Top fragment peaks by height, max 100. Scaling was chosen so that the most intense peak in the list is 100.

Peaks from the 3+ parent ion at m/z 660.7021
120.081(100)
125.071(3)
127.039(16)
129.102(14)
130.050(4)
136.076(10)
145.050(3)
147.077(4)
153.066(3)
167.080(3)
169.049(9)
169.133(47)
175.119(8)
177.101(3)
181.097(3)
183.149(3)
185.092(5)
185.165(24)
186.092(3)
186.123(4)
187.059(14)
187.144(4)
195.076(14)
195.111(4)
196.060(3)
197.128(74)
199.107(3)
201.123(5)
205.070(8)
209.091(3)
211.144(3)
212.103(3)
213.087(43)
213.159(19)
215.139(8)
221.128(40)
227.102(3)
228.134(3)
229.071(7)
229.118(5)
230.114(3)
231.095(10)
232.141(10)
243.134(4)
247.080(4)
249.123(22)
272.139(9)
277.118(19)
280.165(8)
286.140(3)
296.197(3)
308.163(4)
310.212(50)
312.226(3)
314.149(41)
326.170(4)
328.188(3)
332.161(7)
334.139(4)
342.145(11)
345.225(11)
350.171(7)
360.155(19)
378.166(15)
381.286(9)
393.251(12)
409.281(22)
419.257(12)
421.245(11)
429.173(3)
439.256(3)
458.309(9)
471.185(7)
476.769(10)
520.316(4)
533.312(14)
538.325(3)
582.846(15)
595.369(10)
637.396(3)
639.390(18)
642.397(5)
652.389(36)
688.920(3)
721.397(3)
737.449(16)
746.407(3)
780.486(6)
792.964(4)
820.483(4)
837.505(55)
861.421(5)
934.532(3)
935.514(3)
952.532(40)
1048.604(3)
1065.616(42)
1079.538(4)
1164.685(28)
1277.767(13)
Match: [Acetyl]-STFEPVIVIDGKGHLLGR (99%)
Chemical formula: C90H146N24O26
Mass error: +0.2 ppm
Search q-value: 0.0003
From protein: 60S ribosomal protein (AA0117_g7204, A0A177DWA3)
Residues: 2-19
Precursor neutral mass: 1979.084 Da
Residues the ladder does not order: none
Ions assigned: 175.119 y1, 232.141 y2, 345.225 y3, 458.309 y4, 595.369 y5, 652.389 y6, 780.486 y7, 837.505 y8, 419.257 y8++, 952.532 y9, 476.769 y9++, 1065.616 y10, 533.312 y10++, 1164.685 y11, 582.846 y11++, 1277.767 y12, 639.390 y12++, 688.920 y13++, 737.449 y14++, 130.050 b1, 231.095 b2, 378.166 b3, 820.483 y8-NH3, 935.514 y9-NH3, 792.964 y15-H2O++, 213.087 b2-H2O, 360.155 b3-H2O, 350.171 a3, 169.133 PV-CO internal, 185.165 VI-CO internal, 186.123 GK internal, 197.128 PV internal, 199.107 EP-CO internal, 201.123 ID-CO internal, 209.091 EP-H2O internal, 213.159 VI internal, 221.128 TF-CO internal, 227.102 EP internal, 229.118 ID internal, 249.123 TF internal, 277.118 FE internal, 286.140 IDG internal, 308.163 EPV-H2O internal, 310.212 PVI internal, 312.226 VIV internal, 326.170 EPV internal, 328.188 VID internal, 409.281 PVIV internal, 439.256 EPVI internal, 637.396 PVIVID internal, 120.081 imm(F)

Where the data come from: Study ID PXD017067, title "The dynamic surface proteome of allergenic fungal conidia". Live conidia washed in ammonium bicarbonate, shaved with trypsin for 5 min, filtered and dried; secreted proteins purified by C4 SPE and digested. Nano-RSLC C18 reversed-phase, Q Exactive Plus/HF, positive mode, Top10 DDA with HCD. Experimental condition: organism: Alternaria alternata; material: resting conidia. The protease here was trypsin.